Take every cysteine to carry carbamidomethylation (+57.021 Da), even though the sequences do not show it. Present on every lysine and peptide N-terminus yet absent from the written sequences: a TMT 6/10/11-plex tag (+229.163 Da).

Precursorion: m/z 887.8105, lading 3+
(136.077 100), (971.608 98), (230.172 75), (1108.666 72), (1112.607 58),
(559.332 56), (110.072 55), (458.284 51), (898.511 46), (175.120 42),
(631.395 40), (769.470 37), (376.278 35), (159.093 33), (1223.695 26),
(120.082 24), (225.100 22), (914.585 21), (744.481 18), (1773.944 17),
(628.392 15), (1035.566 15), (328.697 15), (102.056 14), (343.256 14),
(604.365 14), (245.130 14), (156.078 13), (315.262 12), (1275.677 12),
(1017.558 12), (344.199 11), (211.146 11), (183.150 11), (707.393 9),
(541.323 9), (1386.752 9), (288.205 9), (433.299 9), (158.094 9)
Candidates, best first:
1) IDTPIEVDYYN[Deamidated]HGGILPFVLR [near certain, 99%]
Elemental formula: C122[13C]4H190N27[15N]O35
Theoretical neutral mass: 2660.4053 Da
Error: +1.6 ppm
Intensity explained: 82%
Protein match: Aconitate hydratase (acnA, Q0K8F1)
Protein positions: 876-896
Protein's organism: Cupriavidus necator
Measured neutral mass: 2660.410 Da
Peaks accounted for: 175.120 -> y1 | 288.205 -> y2 | 631.395 -> y5 | 744.481 -> y6 | 914.585 -> y8 | 971.608 -> y9 | 1108.666 -> y10 | 1223.695 -> y11 | 1386.752 -> y12 | 343.256 -> b1 | 458.284 -> b2 | 559.332 -> b3 | 769.470 -> b5 | 898.511 -> b6 | 1112.607 -> b8 | 1275.677 -> b9 | 158.094 -> y1-NH3 | 541.323 -> b3-H2O | 315.262 -> a1 | 183.150 -> internal-PI-CO | 211.146 -> internal-PI | 245.130 -> internal-PF | 344.199 -> internal-PFV | 102.056 -> E immonium | 110.072 -> H immonium | 120.082 -> F immonium | 136.077 -> Y immonium | 230.172 -> cleaved tag

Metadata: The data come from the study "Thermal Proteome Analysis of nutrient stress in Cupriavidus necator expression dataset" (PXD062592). Sample organism: Cupriavidus necator H16. Recorded for this sample: strain: H16; material: cells. Digest: trypsin. Mass spectrometer used: Q Exactive. Multiply charged fragments may be listed at their singly charged m/z, since the data were charge-deconvoluted.